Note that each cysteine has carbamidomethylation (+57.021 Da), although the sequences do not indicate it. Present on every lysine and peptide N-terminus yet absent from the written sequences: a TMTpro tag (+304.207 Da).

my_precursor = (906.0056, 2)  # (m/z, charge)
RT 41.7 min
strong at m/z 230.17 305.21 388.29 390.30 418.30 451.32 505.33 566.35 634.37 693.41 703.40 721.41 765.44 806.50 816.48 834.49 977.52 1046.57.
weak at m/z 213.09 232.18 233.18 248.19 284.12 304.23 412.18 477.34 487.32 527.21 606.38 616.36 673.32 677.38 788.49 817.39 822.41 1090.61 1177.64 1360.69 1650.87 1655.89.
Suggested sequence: LSESLPDAQDK
Assignment confidence: 0.99
Modifications: only the fixed ones
Monoisotopic mass: 1809.9969 Da
Mass error: -0.2 ppm
Matched intensity: 87%
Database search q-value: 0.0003
Source protein: Tyrosine-protein kinase Mer (Mertk, P57097)
Position in protein: 852-862
Precursor neutral mass: 1809.997 Da
Residues whose order the peaks leave open: P6-D7, A8-Q9
Peak assignments:
internal PD: 213.09
internal PDA: 284.12
intact tag: 305.21
a1: 390.30
internal PDAQ: 412.18
b1: 418.30
y1: 451.32
a2: 477.34
b2-H2O: 487.32
b2: 505.33
internal PDAQD: 527.21
y2: 566.35
a3: 606.38
b3-H2O: 616.36
b3: 634.37
y3-NH3: 677.38
a4: 693.41
b4-H2O: 703.40
b4: 721.41
y4: 765.44
a5: 806.50
b5-H2O: 816.48
b5: 834.49
y6: 977.52
b7: 1046.57
y7: 1090.61
y8: 1177.64
b10: 1360.69

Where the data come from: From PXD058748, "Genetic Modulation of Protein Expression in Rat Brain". Sample organism: Rattus norvegicus. Experimental condition: material: whole brain. Proteins were proteolysed with trypsin. Instrument used: Orbitrap Fusion. Fragmentation used: HCD.